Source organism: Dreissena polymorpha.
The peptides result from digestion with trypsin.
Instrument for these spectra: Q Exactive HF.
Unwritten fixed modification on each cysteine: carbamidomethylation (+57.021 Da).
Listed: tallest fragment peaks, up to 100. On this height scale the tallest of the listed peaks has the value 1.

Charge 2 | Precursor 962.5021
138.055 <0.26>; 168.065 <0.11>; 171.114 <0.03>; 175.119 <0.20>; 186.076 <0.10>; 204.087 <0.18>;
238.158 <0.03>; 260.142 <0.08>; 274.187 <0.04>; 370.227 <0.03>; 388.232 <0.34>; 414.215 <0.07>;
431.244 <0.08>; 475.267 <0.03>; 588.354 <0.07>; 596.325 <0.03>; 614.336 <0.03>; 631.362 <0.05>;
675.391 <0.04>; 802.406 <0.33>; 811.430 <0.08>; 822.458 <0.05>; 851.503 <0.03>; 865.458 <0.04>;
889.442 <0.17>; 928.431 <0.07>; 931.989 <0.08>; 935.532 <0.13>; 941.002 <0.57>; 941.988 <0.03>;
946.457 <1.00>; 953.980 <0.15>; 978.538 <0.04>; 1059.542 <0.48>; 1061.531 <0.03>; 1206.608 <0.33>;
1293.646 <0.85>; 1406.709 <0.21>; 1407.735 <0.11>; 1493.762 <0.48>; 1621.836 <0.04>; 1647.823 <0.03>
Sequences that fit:
1. K[Carbamyl]MKSISFIGSPTTDNVR (prob. 0.60)
2. KMK[Carbamyl]SISFIGSPTTDNVR (prob. 0.15)
3. [Carbamyl]-KMKSISFIGSPTTDNVR (prob. 0.15)
Taxon: Dreissena polymorpha
Observed mass: 1922.990 Da
Ion assignments (best match):
175.119	y1+
274.187	y2+
388.232	y3+
802.406	y7+
889.442	y8+
946.457	y9+
1059.542	y10+
1206.608	y11+
1293.646	y12+
1406.709	y13+
1493.762	y14+
1621.836	y15+
811.430	y15++
431.244	b3+
631.362	b5+
865.458	b7+
978.538	b8+
414.215	b3-NH3+
614.336	b5-NH3+
953.980	p-NH3++
171.114	internal IG
260.142	internal MK